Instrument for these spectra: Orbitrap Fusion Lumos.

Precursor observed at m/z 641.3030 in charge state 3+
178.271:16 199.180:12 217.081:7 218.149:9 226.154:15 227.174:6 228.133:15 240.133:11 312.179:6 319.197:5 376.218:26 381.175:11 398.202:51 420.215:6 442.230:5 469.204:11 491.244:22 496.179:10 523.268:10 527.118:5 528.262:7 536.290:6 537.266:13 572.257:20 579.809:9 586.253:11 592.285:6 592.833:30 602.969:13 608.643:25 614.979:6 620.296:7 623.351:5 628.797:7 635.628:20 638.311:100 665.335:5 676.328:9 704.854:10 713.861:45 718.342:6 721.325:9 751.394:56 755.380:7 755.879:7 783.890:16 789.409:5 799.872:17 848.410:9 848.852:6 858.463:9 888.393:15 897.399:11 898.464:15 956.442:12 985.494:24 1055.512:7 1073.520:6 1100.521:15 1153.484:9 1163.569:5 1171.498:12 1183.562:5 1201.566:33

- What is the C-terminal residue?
  K, that is, lysine.

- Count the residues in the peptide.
  17 amino acid residues.

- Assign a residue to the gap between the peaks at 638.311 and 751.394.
  Taking the difference yields 113.083, in agreement with leucine or isoleucine (L/I), residue mass 113.084.

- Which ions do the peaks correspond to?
  217.081 internal-TD, 218.149 y2, 226.154 internal-PK, 240.133 b2-H2O, 312.179 b6-H3PO4^2+, 319.197 y3, 376.218 y4, 398.202 b4-H3PO4, 420.215 b8-H3PO4^2+, 442.230 internal-PKTD, 469.204 b8^2+, 491.244 y5, 496.179 b4, 537.266 b10-H3PO4^2+, 586.253 b10^2+, 592.285 y11-H2O^2+, 608.643 precursor-H3PO4^3+, 620.296 y6-H2O, 623.351 b6-H3PO4, 635.628 precursor-NH3^3+, 638.311 y6, 665.335 y12^2+, 676.328 internal-PKTDSF, 704.854 y13-H2O^2+, 713.861 y13^2+, 721.325 b6, 751.394 y7, 755.380 y14-H3PO4^2+, 755.879 y14-H3PO4^2+ iso1, 783.890 y15-H3PO4^2+, 848.410 y16-H3PO4^2+, 888.393 b16^2+, 897.399 y16^2+, 898.464 y8, 985.494 y9, 1073.520 b10-H3PO4, 1100.521 y10, 1153.484 b10-H2O, 1171.498 b10, 1183.562 y11-H2O, 1201.566 y11

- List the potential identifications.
  KEGT[+79.9663]PKTDSFIFDGTAK (99%)

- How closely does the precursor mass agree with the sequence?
  With a calculated m/z of 641.3030, the error comes to +0.1 ppm.

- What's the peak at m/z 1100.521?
  Ion y10 is the peak at m/z 1100.521: the last 10 residues (DSFIFDGTAK), charge 1+.